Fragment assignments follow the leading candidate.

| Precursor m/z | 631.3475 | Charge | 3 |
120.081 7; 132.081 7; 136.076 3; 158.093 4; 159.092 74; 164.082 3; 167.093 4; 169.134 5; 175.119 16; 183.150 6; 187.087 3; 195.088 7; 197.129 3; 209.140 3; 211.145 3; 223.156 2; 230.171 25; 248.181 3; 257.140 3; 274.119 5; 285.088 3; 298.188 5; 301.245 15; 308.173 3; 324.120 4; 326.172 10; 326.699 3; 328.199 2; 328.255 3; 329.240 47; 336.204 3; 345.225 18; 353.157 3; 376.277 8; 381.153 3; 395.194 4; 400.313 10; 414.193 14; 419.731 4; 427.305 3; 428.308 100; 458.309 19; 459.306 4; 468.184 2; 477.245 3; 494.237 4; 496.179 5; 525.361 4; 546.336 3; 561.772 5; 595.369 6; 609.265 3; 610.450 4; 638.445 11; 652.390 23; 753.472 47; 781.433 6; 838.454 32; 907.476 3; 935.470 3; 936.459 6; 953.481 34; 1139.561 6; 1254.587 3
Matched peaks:
m/z 175.119: y1 +R
m/z 345.225: y3 +GL
m/z 458.309: y4 +I
m/z 595.369: y5 +H
m/z 298.188: y5(2+)
m/z 652.390: y6 +G
m/z 326.699: y6(2+)
m/z 781.433: y7 +E
m/z 838.454: y8 +G
m/z 419.731: y8(2+)
m/z 953.481: y9 +N(+0.98)
m/z 477.245: y9(2+)
m/z 1139.561: y10 +W
m/z 1254.587: y11 +D
m/z 329.240: b1 +(+229.16)-V
m/z 428.308: b2 +V
m/z 525.361: b3 +P
m/z 638.445: b4 +L
m/z 753.472: b5 +D
m/z 158.093: y1-17
m/z 328.199: y3-17
m/z 935.470: y9-18
m/z 936.459: y9-17
m/z 561.772: y10-17(2+)
m/z 301.245: a1
m/z 400.313: a2
m/z 610.450: a4
m/z 167.093: int. GH-28
m/z 169.134: int. VP-28
m/z 183.150: int. PL-28
m/z 195.088: int. GH
m/z 197.129: int. VP
m/z 211.145: int. PL
m/z 308.173: int. GHI
m/z 326.172: int. PLD
m/z 381.153: int. GEGH
m/z 159.092: immonium W
m/z 230.171: intact tag
Top candidate: (+229.16)-VVPLDWN(+0.98)GEGHIGLR (prob. 99%)
Molecular formula: C83[13C]4H135N22[15N]O24
Theoretical neutral mass: 1891.0155 Da
Mass error: +2.7 ppm
Bonds covered: 13 of 14
Source protein: Contactin associated protein-like 2 (Cntnap2, E9QNF7)
Order not shown by the fragments: G13-L14

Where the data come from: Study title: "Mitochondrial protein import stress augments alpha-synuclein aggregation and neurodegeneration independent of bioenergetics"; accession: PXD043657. The sample was obtained from Mus musculus. Recorded for this sample: material: spinal cord, Triton X-100 insoluble fraction; extract: 0.5% Triton X-100 insoluble fraction. Digestion: trypsin. Which instrument? Orbitrap Fusion Lumos.